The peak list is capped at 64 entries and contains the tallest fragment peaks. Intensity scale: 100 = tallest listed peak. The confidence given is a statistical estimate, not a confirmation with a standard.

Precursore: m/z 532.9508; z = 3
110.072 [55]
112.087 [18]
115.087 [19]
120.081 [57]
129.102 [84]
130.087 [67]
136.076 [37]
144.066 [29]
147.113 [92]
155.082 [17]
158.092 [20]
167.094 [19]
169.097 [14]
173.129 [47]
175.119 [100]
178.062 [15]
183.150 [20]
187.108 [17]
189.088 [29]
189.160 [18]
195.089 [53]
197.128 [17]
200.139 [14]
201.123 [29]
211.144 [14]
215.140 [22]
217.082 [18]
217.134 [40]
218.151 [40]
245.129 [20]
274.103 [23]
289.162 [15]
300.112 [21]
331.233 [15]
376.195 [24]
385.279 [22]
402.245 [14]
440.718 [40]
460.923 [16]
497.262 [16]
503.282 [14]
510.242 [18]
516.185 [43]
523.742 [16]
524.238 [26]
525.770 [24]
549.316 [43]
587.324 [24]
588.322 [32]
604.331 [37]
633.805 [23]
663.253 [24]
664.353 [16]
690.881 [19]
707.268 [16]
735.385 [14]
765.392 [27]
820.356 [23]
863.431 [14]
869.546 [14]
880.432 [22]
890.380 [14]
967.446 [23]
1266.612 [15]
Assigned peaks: 147.113 [y1]; 218.151 [y2]; 331.233 [y3]; 503.282 [y5]; 604.331 [y6]; 690.881 [y12^2]; 460.923 [y12^3]; 217.082 [b2]; 510.242 [b4]; 376.195 [b6^2]; 880.432 [b7]; 440.718 [b7^2]; 497.262 [b8^2]; 1266.612 [b11]; 633.805 [b11^2]; 129.102 [y1-18]; 130.087 [y1-17]; 200.139 [y2-18]; 201.123 [y2-17]; 189.088 [a2]; 274.103 [int. TGD]; 110.072 [imm(H)]; 112.087 [imm(R-17)]
Suggested sequence: DTHRIQEITGDLAK 99%
Modifications: none; Elemental formula: C67H113N21O24; Calculated mass: 1595.8267 Da; Precursor error: +2.4 ppm; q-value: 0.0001; Taxon: Caenorhabditis elegans; Neutral mass: 1595.831 Da; Residues the ladder does not order: D1-T2, H3-R4, I5-Q6, G10-D11

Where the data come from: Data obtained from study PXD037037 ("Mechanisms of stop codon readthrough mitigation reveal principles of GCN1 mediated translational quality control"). The study's record names Caenorhabditis elegans and Homo sapiens. Enzyme used for proteolysis: trypsin. The instrument was Q Exactive HF, and the fragmentation method was HCD.